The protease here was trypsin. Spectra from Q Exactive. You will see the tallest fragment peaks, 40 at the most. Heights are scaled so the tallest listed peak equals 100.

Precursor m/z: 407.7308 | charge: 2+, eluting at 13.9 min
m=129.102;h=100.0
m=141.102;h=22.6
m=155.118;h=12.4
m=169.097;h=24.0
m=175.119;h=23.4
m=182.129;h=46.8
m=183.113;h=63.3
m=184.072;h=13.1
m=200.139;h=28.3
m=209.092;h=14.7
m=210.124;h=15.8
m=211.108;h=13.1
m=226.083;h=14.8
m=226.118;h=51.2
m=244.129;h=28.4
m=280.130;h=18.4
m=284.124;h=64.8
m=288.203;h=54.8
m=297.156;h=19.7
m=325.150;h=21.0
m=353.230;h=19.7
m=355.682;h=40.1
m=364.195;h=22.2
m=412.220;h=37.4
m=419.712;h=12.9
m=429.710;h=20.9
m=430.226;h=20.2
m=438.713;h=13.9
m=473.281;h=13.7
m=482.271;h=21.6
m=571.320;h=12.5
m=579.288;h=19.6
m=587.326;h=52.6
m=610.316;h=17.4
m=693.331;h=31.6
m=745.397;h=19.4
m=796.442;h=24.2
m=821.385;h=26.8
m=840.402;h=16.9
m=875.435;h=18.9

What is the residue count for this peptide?
Peptide length = 7 residues.

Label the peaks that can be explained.
| m/z | ion |
|---|---|
| 175.119 | y1 |
| 473.281 | y4 |
| 587.326 | y5 |
| 210.124 | b2-H2O |
| 211.108 | b2-NH3 |
| 325.150 | b3-NH3 |
| 200.139 | a2 |

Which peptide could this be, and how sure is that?
QVNAQVR
Chance of being right: 0.98

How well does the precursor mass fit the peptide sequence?
Since the calculated m/z is 407.7301, the error works out to +1.7 ppm.